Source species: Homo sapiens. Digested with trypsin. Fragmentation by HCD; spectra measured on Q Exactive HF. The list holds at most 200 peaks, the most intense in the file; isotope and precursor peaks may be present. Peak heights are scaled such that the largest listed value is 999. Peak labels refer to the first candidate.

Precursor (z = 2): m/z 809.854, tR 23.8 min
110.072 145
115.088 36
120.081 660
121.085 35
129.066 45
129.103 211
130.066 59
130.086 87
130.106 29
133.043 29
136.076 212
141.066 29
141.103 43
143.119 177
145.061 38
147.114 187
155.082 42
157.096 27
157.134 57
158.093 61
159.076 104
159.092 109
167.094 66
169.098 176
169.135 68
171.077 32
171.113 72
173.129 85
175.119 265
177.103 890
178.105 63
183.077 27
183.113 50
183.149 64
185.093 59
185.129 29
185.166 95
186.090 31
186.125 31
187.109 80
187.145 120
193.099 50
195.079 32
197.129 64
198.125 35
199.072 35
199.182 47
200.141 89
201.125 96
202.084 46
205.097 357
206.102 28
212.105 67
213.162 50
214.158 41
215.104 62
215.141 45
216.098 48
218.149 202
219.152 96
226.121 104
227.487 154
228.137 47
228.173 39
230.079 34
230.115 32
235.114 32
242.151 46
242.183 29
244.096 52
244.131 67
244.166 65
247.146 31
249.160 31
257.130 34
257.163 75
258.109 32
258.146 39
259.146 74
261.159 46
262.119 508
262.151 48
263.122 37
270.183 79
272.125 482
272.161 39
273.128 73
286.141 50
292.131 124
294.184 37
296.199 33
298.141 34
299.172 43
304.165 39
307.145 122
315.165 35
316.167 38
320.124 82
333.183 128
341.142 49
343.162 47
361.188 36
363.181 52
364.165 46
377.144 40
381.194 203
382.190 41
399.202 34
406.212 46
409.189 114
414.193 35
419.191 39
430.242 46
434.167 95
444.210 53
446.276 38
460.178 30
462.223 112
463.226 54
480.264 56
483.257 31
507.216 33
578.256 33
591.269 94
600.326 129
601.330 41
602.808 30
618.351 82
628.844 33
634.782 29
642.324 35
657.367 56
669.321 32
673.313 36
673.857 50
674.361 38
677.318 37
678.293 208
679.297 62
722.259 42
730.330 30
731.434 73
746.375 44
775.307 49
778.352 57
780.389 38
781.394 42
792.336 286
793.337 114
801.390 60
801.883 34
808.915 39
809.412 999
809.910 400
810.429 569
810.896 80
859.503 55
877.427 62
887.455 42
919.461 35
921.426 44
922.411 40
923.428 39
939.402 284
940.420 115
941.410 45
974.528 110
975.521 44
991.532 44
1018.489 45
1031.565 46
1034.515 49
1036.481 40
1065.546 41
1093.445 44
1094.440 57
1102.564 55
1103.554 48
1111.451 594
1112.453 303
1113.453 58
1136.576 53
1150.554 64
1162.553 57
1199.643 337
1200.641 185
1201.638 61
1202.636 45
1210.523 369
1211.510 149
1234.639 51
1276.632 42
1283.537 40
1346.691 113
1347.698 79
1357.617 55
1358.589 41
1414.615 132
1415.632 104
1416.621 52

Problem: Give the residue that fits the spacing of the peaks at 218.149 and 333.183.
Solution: Gap of 115.034 observed, consistent with residue mass 115.027 for aspartate (D).

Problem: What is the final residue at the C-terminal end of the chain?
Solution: The residue is lysine (K).

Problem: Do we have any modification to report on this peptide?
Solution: Yes (carbamidomethylation on D6).

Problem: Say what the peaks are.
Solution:
147.114 y1 +K
218.149 y2 +A
333.183 y3 +D
462.223 y4 +E
591.269 y5 +E
678.293 y6 +S
792.336 y7 +N
939.402 y8 +F
1111.451 y9 +D(+57.02)
1210.523 y10 +V
1357.617 y11 +F
1414.615 y12 +G
205.097 b2 +GF
262.119 b3 +G
409.189 b4 +F
941.410 b8
129.103 y1-H2O
130.086 y1-NH3
200.141 y2-H2O
201.125 y2-NH3
315.165 y3-H2O
444.210 y4-H2O
775.307 y7-NH3
1093.445 y9-H2O
1094.440 y9-NH3
177.103 a2
381.194 a4
202.084 internal-NS
244.131 internal-VD(+57.02)-CO
247.146 internal-FV
272.125 internal-VD(+57.02)
292.131 internal-D(+57.02)F-CO
304.165 internal-GFV
320.124 internal-D(+57.02)F
419.191 internal-FVD(+57.02)
434.167 internal-D(+57.02)FN
120.081 F immonium
121.085 F immonium 13C
130.106 y1-H2O 13C
178.105 a2 13C
206.102 b2 13C
263.122 b3 13C
273.128 internal-VD(+57.02) 13C
463.226 y4 13C
679.297 y6 13C
793.337 y7 13C
1112.453 y9 13C
1113.453 y9 13C2

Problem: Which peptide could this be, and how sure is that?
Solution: GFGFVD(+57.02)FNSEEDAK (high, 90%)

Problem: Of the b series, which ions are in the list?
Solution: b2, b3, b4 and b8.

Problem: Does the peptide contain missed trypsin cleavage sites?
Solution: No missed cleavages.

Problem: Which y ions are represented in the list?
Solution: y1, y2, y3, y4, y5, y6, y7, y8, y9, y10, y11 and y12.